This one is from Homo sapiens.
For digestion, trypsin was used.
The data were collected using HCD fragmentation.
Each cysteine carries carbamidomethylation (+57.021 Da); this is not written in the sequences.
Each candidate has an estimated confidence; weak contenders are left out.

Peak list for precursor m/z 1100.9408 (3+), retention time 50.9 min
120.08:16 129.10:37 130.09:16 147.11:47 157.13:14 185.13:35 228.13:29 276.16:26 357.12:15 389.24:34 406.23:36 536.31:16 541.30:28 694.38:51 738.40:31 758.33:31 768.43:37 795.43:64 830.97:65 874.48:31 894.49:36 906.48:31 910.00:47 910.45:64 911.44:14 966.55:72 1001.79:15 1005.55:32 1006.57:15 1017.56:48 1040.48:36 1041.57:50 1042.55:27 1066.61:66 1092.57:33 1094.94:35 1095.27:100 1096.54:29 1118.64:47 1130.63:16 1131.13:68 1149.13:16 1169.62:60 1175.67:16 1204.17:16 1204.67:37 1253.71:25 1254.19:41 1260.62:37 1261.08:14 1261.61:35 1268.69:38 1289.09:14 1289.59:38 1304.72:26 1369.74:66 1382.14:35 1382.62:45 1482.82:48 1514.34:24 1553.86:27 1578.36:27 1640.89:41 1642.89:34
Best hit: MREYKVVVLGSGGVGKSALTVQFVTGTFIEK
Assignment confidence: very strong
Formula: C150H246N38O43S
Monoisotopic mass: 3299.7952 Da
Mass error: +1.6 ppm
Explained intensity: 65%
Bonds covered: 19 of 30
Residues whose order the peaks leave open: M1-V7, S11-V14, G15-K16, G26-T27
Ions assigned: 1095.27 (parent-NH3(3+)), 966.55 (b19(2+)), 1369.74 (y12), 1066.61 (b21(2+)), 830.97 (b16(2+)), 795.43 (y7), 1169.62 (y10), 694.38 (y6), 1041.57 (y9), 1482.82 (y13), 910.00 (b18(2+)), 147.11 (y1), 1118.64 (b9), 1640.89 (y15), 1268.69 (y11), 129.10 (y1-H2O), 1204.67 (b23(2+) iso1), 768.43 (y14-H2O(2+)), 894.49 (y8), 185.13 (int. AL), 1094.94 (parent-H2O(3+)), 389.24 (y3), 1642.89 (b16-H2O), 1005.55 (b8), 738.40 (b14(2+)), 906.48 (b7), 874.48 (b17(2+)), 228.13 (int. VQ), 1553.86 (y14), 276.16 (y2), 1253.71 (b24(2+)), 1204.17 (b23(2+)), 536.31 (y4), 1175.67 (b10), 130.09 (y1-NH3), 120.08 (imm F), 1130.63 (b22(2+)), 157.13 (int. AL-CO)